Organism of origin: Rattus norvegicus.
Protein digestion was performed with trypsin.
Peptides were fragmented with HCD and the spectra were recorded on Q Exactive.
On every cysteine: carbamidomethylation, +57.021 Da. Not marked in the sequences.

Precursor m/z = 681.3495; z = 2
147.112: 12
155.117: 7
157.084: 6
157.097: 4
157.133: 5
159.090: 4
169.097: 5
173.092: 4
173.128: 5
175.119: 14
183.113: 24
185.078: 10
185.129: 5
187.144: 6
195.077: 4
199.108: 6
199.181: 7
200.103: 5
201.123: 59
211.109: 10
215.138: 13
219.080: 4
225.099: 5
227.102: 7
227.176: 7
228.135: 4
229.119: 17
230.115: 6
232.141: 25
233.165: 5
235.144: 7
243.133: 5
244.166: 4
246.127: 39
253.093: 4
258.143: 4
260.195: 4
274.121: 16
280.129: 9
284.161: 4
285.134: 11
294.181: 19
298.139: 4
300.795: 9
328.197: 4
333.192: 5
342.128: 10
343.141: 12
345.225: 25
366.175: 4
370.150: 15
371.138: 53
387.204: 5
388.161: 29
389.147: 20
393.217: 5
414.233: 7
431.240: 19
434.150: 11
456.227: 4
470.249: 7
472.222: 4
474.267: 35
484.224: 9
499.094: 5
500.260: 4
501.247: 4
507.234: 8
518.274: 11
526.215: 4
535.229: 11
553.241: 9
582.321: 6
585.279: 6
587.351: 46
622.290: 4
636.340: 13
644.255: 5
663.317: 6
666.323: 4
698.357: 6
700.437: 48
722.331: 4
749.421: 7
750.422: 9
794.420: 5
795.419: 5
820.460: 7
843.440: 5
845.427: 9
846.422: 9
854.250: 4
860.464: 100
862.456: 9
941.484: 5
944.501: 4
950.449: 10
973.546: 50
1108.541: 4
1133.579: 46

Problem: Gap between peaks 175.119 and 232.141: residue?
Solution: The two peaks differ by 57.022; this matches glycine (G), residue mass 57.021.

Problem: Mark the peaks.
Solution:
860.46,y7
201.12,a2
371.14,b3-H2O
973.55,y8
700.44,y6
587.35,y5
1133.58,y9
246.13,int(CL-CO)
474.27,y4
345.23,y3
232.14,y2
389.15,b3
294.18,y5^2+
229.12,b2
274.12,int(CL)
175.12,y1
215.14,int(LE-CO)
434.15,int(CLC)
211.11,b2-H2O
484.22,b4-H2O
199.18,int(LL-CO)
227.18,int(LL)
843.44,y7-NH3
243.13,int(LE)
644.26,b5-H2O
387.20,int(LCL)
328.20,y3-NH3

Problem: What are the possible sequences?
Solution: EVCLCLLELGR [99%]
Probable co-eluting peptide: KYDVDTLDM[Oxidation]VFLDHWK (3+, m/z 680.99): y1 147.11, y2 333.19, y3 470.25, y4 585.28, y5 698.36, b6 722.33, y6 845.43, y7 944.50, b8 950.45